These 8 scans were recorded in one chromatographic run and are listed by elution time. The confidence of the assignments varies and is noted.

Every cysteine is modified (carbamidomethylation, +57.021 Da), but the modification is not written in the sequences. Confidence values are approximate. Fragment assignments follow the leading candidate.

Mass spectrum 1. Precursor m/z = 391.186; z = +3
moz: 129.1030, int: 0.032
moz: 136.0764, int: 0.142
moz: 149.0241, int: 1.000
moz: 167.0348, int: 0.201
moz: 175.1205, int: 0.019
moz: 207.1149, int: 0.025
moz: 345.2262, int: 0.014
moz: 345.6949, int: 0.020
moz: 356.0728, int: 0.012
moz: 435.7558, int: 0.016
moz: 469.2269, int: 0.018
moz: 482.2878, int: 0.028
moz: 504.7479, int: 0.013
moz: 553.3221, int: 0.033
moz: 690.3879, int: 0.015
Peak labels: 136.0764 imm. Y | 175.1205 y1 | 207.1149 a2 | 345.2262 y3 | 345.6949 y6++ | 469.2269 y8++ | 482.2878 y4 | 504.7479 y9++ | 553.3221 y5 | 690.3879 y6
Putative peptide: YASCHAHLGR
Confidence: near certain, 99%
Mods: only the fixed ones

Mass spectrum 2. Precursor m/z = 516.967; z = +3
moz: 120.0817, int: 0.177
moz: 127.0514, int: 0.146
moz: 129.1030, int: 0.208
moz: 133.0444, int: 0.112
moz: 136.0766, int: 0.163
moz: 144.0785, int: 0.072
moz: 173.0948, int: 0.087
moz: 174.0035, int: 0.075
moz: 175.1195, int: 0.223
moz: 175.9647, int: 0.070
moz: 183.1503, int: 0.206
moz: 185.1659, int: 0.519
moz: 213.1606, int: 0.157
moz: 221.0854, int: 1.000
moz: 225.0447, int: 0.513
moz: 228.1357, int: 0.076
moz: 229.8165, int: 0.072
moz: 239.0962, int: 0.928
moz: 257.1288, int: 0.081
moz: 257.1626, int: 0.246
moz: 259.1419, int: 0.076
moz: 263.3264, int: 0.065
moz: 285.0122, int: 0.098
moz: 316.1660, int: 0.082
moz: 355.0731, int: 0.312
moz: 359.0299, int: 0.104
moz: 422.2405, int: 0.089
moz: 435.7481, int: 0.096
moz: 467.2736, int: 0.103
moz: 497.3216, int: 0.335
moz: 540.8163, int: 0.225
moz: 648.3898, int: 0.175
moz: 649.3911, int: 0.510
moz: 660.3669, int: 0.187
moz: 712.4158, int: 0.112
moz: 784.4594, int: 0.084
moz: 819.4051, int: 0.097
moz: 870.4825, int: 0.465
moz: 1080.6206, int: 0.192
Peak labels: 129.1030 y1-H2O | 185.1659 a2 | 213.1606 b2 | 435.7481 y8++ | 497.3216 y4 | 540.8163 y10++ | 712.4158 y6 | 870.4825 y8 | 1080.6206 y10
Putative peptide: LVQGAPISASQPRPK
Confidence: very likely, 90%
Mods: none

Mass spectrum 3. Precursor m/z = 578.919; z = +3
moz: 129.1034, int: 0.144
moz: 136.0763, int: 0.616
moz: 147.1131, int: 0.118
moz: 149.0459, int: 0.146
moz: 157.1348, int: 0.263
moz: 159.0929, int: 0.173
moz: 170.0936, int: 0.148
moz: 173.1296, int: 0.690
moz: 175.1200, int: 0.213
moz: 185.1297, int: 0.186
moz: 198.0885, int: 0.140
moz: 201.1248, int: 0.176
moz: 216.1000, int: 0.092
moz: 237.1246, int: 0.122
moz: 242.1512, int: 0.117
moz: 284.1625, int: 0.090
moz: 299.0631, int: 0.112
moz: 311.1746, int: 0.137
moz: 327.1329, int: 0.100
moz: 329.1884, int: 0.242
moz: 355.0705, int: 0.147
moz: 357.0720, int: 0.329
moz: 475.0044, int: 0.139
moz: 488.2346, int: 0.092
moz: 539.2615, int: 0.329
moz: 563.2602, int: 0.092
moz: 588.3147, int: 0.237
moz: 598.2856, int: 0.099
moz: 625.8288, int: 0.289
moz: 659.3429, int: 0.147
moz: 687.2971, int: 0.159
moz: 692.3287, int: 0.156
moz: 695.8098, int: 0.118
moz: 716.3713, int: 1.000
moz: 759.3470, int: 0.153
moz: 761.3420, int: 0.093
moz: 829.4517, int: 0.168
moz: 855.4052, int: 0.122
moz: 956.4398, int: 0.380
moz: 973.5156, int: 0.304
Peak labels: 129.1034 y1-H2O | 147.1131 y1 | 159.0929 imm. W | 198.0885 b3-H2O | 216.1000 b3 | 327.1329 b4-H2O | 488.2346 y9++ | 687.2971 y12-NH3++ | 695.8098 y12++
Putative peptide: GGTEWNDGAEHEGFTK
Confidence: very likely, 90%
Mods: none
Looks chimeric with: ALGSIGAGTTPGR (2+), giving 175.1200 y1 | 185.1297 b2 | 242.1512 b3 | 659.3429 y7 | 716.3713 y8 | 829.4517 y9

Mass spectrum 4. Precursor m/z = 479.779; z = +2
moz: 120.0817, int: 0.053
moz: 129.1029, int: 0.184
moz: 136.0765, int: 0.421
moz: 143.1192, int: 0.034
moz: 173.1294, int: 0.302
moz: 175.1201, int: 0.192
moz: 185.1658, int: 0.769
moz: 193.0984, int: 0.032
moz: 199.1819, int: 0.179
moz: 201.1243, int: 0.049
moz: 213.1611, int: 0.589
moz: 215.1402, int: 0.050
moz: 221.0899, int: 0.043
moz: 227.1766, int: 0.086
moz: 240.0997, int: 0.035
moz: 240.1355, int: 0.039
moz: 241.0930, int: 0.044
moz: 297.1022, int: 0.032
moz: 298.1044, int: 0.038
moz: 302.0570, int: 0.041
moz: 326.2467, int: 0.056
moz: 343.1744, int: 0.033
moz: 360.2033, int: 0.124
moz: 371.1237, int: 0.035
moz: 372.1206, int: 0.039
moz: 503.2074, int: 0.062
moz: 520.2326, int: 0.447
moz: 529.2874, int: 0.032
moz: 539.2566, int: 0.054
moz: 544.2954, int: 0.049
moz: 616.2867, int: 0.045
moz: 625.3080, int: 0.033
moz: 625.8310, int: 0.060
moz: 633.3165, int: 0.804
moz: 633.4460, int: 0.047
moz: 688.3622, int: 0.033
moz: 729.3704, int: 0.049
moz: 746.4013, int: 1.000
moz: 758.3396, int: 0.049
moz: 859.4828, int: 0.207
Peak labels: 175.1201 y1 | 185.1658 a2 | 199.1819 internal LI-CO | 213.1611 b2 | 227.1766 internal LI | 326.2467 b3 | 343.1744 y3-NH3 | 360.2033 y3 | 503.2074 y4-NH3 | 520.2326 y4 | 616.2867 y5-NH3 | 633.3165 y5 | 729.3704 y6-NH3 | 746.4013 y6 | 859.4828 y7
Putative peptide: VLILCGQR
Confidence: near certain, 99%
Mods: only the fixed ones

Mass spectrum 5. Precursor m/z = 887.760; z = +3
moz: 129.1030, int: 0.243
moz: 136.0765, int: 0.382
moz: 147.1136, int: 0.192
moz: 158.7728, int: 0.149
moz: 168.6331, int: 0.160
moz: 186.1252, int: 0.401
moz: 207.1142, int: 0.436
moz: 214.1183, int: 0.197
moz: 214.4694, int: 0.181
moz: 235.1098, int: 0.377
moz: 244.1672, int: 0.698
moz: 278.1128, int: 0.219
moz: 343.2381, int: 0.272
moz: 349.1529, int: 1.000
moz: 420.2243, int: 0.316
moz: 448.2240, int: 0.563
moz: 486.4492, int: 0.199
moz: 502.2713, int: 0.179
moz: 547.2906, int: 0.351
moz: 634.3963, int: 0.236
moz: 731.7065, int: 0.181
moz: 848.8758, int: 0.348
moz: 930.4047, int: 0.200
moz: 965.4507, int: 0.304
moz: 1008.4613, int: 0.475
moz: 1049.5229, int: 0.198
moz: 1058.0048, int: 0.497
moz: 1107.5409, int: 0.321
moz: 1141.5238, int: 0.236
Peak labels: 129.1030 y1-H2O | 136.0765 imm. Y | 147.1136 y1 | 186.1252 internal NV-CO | 207.1142 a2 | 214.1183 internal NV | 235.1098 b2 | 244.1672 y2 | 278.1128 internal YN | 343.2381 y3 | 349.1529 b3 | 420.2243 a4 | 448.2240 b4 | 547.2906 b5 | 634.3963 y5 | 1008.4613 y21++ | 1058.0048 y22++ | 1107.5409 y23++
Putative peptide: AYNVVVSAEGSNSGSGSSSSEAYKVPK
Confidence: very likely, 90%
Mods: none

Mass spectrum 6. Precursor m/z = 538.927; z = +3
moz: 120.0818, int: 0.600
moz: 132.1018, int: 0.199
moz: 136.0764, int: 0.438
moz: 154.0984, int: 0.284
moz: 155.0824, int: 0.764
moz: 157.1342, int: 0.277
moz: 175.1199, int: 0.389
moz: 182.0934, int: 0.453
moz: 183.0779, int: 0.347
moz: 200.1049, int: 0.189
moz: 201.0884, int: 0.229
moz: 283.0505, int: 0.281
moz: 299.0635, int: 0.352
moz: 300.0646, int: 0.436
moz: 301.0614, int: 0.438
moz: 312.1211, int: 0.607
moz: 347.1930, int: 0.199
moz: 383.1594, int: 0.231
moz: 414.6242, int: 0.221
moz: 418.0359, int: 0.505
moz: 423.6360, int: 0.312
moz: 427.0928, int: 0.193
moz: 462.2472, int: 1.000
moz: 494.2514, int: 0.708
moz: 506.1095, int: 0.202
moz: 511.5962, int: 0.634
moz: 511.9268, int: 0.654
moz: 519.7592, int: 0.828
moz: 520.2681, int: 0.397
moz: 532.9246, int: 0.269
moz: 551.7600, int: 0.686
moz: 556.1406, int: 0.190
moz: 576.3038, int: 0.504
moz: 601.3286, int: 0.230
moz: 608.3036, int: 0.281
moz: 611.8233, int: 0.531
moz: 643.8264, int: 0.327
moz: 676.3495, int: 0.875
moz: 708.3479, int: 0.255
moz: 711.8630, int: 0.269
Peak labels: 120.0818 imm. F | 175.1199 y1 | 182.0934 b2-H2O | 183.0779 b2-NH3 | 200.1049 b2 | 312.1211 b3-NH3 | 347.1930 y6++ | 383.1594 b4-NH3 | 462.2472 y8-CH4SO++ | 494.2514 y8++ | 532.9246 precursor-H2O+++ | 551.7600 y9++ | 576.3038 y10-CH4SO++ | 608.3036 y10++ | 611.8233 y11-CH4SO++ | 643.8264 y11++ | 676.3495 y6-NH3 | 708.3479 y12++
Putative peptide: QAEAIDFM[Oxidation]GASFRR
Confidence: near certain, 99%
Mods: oxidation on M8

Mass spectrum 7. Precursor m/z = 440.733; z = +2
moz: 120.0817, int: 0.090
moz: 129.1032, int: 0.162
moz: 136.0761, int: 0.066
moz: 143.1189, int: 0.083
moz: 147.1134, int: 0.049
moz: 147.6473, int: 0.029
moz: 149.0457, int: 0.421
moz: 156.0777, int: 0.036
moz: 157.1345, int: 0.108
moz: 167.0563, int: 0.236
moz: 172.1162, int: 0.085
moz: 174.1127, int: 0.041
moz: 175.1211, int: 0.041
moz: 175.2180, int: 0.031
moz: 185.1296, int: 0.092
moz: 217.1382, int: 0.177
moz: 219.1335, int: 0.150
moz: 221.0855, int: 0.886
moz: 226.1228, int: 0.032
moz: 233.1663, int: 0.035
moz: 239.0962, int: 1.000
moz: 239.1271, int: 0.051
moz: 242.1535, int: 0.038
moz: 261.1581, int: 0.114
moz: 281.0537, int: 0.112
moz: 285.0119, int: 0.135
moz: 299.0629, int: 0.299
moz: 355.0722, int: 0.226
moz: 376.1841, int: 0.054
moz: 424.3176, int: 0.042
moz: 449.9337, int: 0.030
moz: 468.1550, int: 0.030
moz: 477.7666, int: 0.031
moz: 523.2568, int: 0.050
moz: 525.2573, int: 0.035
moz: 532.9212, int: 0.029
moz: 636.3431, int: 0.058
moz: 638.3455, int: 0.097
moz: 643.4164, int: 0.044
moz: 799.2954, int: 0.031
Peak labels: 120.0817 imm. F | 129.1032 y1-H2O | 147.1134 y1 | 217.1382 a2 | 261.1581 y2 | 376.1841 y3 | 523.2568 y4 | 636.3431 y5
Putative peptide: MILFDNK
Confidence: very likely, 90%
Mods: none

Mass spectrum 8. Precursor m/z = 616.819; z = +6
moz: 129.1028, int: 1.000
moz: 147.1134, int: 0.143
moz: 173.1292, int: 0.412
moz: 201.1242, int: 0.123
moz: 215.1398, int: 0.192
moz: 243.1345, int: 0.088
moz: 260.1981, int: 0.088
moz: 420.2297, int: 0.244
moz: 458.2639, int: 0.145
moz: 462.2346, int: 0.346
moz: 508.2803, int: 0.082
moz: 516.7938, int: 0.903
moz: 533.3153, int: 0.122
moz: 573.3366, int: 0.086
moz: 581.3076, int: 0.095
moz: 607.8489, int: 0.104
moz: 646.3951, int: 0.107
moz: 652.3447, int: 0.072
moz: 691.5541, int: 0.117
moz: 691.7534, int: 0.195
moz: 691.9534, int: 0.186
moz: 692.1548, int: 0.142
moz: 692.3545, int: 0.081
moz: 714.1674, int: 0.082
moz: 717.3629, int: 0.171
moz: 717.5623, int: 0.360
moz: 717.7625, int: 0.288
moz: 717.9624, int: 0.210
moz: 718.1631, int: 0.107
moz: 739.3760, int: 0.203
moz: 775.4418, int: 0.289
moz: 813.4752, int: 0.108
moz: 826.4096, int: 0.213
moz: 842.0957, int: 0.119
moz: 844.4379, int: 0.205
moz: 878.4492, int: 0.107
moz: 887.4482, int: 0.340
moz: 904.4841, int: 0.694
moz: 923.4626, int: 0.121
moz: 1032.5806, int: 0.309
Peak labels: 215.1398 a2 | 243.1345 b2 | 462.2346 y9++ | 581.3076 y5 | 652.3447 y6 | 739.3760 y7 | 826.4096 y8 | 923.4626 y9
Putative peptide: IELDLSLRRPNASENQSSGDRPSLHPSSASAFTR
Confidence: toss-up, 60%

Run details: The specimen is from Arabidopsis thaliana. The study asks how the Arabidopsis circadian clock keeps a near-24 h period across ambient temperatures, focusing on the clock repressors TOC1 and PRR5 and their temperature-dependent ubiquitination and degradation by the E3 ligase LKP2. Protease: trypsin. Instrument and fragmentation method: Orbitrap Exploris 480, HCD.